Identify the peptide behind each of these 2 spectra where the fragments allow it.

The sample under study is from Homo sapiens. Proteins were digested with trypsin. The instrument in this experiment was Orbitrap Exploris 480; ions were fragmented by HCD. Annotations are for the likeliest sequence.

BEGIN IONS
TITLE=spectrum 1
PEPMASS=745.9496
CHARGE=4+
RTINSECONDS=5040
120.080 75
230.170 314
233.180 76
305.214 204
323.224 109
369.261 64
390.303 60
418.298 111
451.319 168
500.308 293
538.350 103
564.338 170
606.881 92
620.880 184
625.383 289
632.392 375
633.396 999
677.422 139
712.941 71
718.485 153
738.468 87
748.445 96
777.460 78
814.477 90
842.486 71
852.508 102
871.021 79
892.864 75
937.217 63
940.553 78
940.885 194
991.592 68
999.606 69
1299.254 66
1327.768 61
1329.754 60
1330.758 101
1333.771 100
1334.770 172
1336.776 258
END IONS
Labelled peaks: 451.319 -> y1 | 538.350 -> y2 | 625.383 -> y3 | 738.468 -> y4 | 852.508 -> y5 | 814.477 -> y9 2+ | 871.021 -> y10 2+ | 991.592 -> y12 2+ | 369.261 -> b1 2+ | 999.606 -> b3 | 500.308 -> b3 2+ | 564.338 -> b4 2+ | 620.880 -> b5 2+ | 677.422 -> b6 2+ | 712.941 -> b7 2+ | 777.460 -> b8 2+ | 748.445 -> b11 3+ | 120.080 -> immonium F | 305.214 -> cleaved tag
Candidate peptides:
  [+304.2071]-K[+304.2071]FDQLLAEE[+14.0157]K[+304.2071]NISSK[+304.2071] (confidence 80%)
  [+304.2071]-K[+304.2071]FDQLLAE[+14.0157]EK[+304.2071]NISSK[+304.2071] (confidence 10%)
Precursor neutral mass: 2979.769 Da

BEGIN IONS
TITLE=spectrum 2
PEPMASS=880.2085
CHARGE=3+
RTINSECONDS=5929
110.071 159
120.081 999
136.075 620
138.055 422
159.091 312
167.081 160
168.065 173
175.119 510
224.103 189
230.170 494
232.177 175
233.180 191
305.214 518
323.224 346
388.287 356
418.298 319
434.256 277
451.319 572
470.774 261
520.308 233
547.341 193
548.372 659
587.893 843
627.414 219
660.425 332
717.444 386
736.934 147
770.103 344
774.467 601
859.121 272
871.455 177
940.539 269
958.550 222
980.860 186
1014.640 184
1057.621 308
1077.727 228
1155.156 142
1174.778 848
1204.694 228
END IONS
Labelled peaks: 451.319 -> y1 | 548.372 -> y2 | 1077.727 -> y4 | 1174.778 -> y5 | 587.893 -> y5 2+ | 434.256 -> b1 | 547.341 -> b2 | 660.425 -> b3 | 717.444 -> b4 | 774.467 -> b5 | 958.550 -> b7 | 1057.621 -> b8 | 1204.694 -> b9 | 940.539 -> b7-H2O | 627.414 -> int. PPK[+304.2071] | 120.081 -> immonium F | 305.214 -> cleaved tag
Candidate peptides:
  [+304.2071]-ELLGGPSVFLFPPK[+304.2071]PK[+304.2071] (confidence 70%)
  [+304.2071]-ELLGGPSVFIFPPK[+304.2071]PK[+304.2071] (confidence 30%)
Precursor neutral mass: 2637.604 Da